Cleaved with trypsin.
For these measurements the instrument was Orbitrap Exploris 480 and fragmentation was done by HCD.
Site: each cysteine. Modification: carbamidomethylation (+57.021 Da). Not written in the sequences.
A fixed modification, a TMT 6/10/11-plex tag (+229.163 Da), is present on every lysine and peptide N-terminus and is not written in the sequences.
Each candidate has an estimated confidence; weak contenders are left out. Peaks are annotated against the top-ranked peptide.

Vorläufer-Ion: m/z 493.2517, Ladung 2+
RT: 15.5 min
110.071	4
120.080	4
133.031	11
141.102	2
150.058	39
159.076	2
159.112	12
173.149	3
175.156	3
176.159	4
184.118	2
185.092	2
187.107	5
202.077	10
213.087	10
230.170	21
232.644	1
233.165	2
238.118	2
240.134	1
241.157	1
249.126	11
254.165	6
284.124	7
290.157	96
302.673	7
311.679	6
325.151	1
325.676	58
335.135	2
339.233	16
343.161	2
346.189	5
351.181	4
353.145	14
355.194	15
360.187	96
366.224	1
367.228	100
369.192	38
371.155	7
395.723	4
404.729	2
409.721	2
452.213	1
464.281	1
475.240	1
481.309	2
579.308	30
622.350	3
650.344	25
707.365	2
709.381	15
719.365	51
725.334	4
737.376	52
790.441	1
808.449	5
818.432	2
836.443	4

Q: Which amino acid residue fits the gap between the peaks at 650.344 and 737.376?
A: Here the gap is 87.032, a match for serine (S) with its residue mass of 87.032.

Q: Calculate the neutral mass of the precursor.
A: (m/z − 1.00728) × 2 = 984.489 Da.

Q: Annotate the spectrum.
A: 110.07 imm. H, 150.06 y1, 159.08 int(AS), 159.11 int(SV-CO), 185.09 int(PD-CO), 187.11 int(SV), 213.09 int(PD), 230.17 intact tag, 249.13 y2, 284.12 int(PDA), 325.68 b4(2+), 339.23 a1, 360.19 b5-H2O(2+), 367.23 b1, 369.19 b5(2+), 371.16 int(PDAS), 409.72 b6-H2O(2+), 464.28 b2, 579.31 b3, 622.35 a4, 650.34 b4, 709.38 a5, 719.37 b5-H2O, 737.38 b5, 808.45 a6, 818.43 b6-H2O, 836.44 b6

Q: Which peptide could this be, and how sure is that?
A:
  HPDASVM [0.99]